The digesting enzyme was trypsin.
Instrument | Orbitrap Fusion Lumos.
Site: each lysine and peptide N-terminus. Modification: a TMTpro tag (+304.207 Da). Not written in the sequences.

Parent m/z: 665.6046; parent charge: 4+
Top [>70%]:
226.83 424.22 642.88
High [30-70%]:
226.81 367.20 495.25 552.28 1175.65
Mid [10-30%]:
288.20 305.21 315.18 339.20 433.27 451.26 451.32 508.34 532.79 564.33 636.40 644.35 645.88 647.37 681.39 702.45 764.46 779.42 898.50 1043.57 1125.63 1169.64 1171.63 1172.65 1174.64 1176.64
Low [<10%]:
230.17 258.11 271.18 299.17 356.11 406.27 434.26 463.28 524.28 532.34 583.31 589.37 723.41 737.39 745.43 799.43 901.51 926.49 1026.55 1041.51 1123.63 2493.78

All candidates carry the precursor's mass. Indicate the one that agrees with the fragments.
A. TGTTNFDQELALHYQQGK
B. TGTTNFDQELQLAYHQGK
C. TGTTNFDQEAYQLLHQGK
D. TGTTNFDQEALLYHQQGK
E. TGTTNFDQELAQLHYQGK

Pick D, TGTTNFDQEALLYHQQGK. Matched b and y ion counts: 12 for A, 10 for B, 11 for C, 15 for D and 10 for E.

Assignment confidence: 99%
Ion assignments: y1 at 451.32, y2 at 508.34, y3 at 636.40, y4 at 764.46, y5 at 901.51, y5²⁺ at 451.26, y6²⁺ at 532.79, y8²⁺ at 645.88, y9²⁺ at 681.39, b1 at 406.27, b2 at 463.28, b3 at 564.33, b5 at 779.42, b6 at 926.49, b7 at 1041.51, y6-NH3²⁺ at 524.28, b4-H2O at 647.37, a6 at 898.50, cleaved tag at 305.21